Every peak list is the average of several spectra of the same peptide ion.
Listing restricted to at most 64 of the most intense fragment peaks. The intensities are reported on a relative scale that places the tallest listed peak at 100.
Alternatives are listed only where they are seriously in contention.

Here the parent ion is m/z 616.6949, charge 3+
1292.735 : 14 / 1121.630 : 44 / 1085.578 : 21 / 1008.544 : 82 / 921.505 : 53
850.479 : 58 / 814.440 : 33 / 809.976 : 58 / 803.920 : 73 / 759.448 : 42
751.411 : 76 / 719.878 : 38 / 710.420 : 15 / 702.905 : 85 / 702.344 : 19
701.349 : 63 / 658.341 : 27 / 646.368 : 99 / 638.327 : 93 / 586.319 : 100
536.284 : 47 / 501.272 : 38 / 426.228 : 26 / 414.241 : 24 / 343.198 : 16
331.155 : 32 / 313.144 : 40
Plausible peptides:
1. TQTILGLLSAVLHSAPAR (99%)
Calculated monoisotopic mass: 1847.0629 Da | Share of listed intensity explained: 66% | Stretches of unproven order: T1-Q2, G6-L7, P16-R18
Peaks accounted for:
b3-H2O 313.14
b3 331.16
y3 343.20
y4 414.24
b4-H2O 426.23
y5 501.27
y6 638.33
y13(2+) 646.37
y14(2+) 702.91
y7 751.41
y15(2+) 759.45
y16(2+) 809.98
y8 850.48
y9 921.51
y10 1008.54
y11 1121.63

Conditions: Origin (species): Zea mays. MS/MS fragmentation: CID.